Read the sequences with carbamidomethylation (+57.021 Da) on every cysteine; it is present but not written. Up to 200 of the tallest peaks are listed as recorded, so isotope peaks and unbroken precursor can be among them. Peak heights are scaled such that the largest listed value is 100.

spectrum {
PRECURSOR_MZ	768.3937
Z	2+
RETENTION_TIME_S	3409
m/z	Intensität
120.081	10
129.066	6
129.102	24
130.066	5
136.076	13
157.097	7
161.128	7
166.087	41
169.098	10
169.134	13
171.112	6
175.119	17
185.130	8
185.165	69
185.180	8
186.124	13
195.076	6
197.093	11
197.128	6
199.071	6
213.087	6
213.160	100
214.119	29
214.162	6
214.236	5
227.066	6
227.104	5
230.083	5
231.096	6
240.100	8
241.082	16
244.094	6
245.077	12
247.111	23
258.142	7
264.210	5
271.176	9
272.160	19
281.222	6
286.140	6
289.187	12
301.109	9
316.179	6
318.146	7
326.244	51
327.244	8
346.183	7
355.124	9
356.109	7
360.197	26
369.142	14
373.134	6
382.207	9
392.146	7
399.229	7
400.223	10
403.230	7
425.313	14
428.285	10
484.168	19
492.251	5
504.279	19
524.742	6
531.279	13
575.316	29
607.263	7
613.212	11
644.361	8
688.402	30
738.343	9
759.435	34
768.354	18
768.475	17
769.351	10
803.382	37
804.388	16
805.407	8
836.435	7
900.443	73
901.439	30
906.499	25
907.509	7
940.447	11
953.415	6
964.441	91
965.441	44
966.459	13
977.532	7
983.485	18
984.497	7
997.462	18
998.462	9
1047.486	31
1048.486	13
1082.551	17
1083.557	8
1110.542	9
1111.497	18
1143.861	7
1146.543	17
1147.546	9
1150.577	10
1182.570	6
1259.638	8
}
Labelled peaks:
* 175.119 = y1 +R
* 403.230 = y3 +VE
* 738.343 = y6 +TM[Oxidation]S
* 964.441 = y8 +PE
* 213.160 = b2 +VI
* 326.244 = b3 +I
* 425.313 = b4 +V
* 900.443 = y8-CH4SO
* 1146.543 = y10-CH4SO
* 1259.638 = y11-CH4SO
* 185.165 = a2
* 360.197 = internal IVM[Oxidation]
* 214.162 = b2 iso1
* 327.244 = b3 iso1
* 901.439 = y8-CH4SO iso1
* 965.441 = y8 iso1
* 1147.546 = y10-CH4SO iso1
Candidate peptides:
#1 VIIVM[Oxidation]PETM[Oxidation]SVER (near certain, 99%)
Mods: oxidation on M5 and oxidation on M9
Calculated monoisotopic mass: 1534.7735 Da
Explained intensity: 36%
Backbone bonds with an ion: 7 of 12
Observed mass: 1534.773 Da
Order not shown by the fragments: V1-I2, P6-E7, T8-S10, V11-E12

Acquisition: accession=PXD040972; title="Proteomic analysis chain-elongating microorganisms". Cell pellets lysed by bead beating in TEAB/NaDOC/B-PER, TCA precipitation, reduction, alkylation, trypsin digestion, HLB SPE; nanoLC C18 (EASY-nLC 1200) with Q Exactive Plus Orbitrap, DDA top 10, label-free quantification. The sample: organism: Clostridium kluyveri-dominated enrichment culture; material: cell pellet; medium: mineral medium. Cleaved with trypsin. Note that fragmentation was by HCD.